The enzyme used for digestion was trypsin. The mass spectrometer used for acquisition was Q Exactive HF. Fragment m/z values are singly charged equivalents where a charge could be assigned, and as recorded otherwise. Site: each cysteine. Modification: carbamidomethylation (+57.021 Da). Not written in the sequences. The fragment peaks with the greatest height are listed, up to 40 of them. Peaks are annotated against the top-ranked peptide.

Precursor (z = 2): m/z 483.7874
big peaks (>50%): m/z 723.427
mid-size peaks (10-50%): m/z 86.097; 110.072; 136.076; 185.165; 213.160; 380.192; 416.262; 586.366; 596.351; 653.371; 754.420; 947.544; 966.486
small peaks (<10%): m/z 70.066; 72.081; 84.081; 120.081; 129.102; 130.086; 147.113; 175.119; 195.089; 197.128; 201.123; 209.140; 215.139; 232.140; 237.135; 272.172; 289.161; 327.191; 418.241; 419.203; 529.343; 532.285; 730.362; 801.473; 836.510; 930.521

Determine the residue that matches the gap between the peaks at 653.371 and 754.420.
The difference is 101.049, which corresponds to threonine (T), residue mass 101.048.

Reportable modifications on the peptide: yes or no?
No modification to report.

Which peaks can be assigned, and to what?
- y1, 175.119
- y2, 272.172
- y6, 653.371
- y6(2+), 327.191
- y7, 754.420
- b2, 213.160
- y8-H2O(2+), 418.241
- a2, 185.165
- Imm-P, 70.066
- Imm-V, 72.081
- Imm-L/I, 86.097

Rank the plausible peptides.
LVTGPQVPR (90%)

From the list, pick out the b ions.
b2.

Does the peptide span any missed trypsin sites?
No site was missed.